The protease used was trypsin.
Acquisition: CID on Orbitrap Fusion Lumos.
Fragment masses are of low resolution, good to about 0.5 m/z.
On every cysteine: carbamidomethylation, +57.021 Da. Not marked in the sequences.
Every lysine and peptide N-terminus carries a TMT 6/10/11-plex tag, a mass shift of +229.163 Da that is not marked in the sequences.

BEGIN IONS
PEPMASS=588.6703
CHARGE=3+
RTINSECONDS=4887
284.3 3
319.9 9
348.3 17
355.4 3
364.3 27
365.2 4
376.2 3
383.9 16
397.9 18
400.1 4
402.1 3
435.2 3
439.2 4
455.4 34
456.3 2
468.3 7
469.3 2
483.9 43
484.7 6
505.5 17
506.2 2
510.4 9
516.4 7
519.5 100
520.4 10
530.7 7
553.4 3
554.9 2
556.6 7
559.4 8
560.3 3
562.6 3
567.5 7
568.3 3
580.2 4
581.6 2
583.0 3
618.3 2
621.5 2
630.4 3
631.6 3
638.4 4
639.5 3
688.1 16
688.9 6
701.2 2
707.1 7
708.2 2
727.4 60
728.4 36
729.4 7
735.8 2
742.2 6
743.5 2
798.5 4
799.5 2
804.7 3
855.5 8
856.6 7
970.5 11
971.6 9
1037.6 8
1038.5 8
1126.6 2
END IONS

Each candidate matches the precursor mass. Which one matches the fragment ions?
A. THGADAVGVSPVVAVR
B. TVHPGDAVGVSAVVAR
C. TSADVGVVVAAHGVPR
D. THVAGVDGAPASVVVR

Option: D; peptide: THVAGVDGAPASVVVR. Compare the matched b and y ions: 7 for A, 4 for B, 2 for C and 20 for D.

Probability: 0.99
Peak annotations:
319.9 → b4^2
348.3 → b5^2
364.3 → y7^2
397.9 → b6^2
455.4 → b7^2
468.3 → b2
469.3 → b2 M+1
483.9 → b8^2
510.4 → b9-H2O^2
519.5 → b9^2
559.4 → y5
560.3 → y5 M+1
567.5 → b3
568.3 → b3 M+1
630.4 → y6
638.4 → b4
727.4 → y7
728.4 → y7 M+1
798.5 → y8
855.5 → y9
970.5 → y10
1037.6 → b9
1126.6 → y12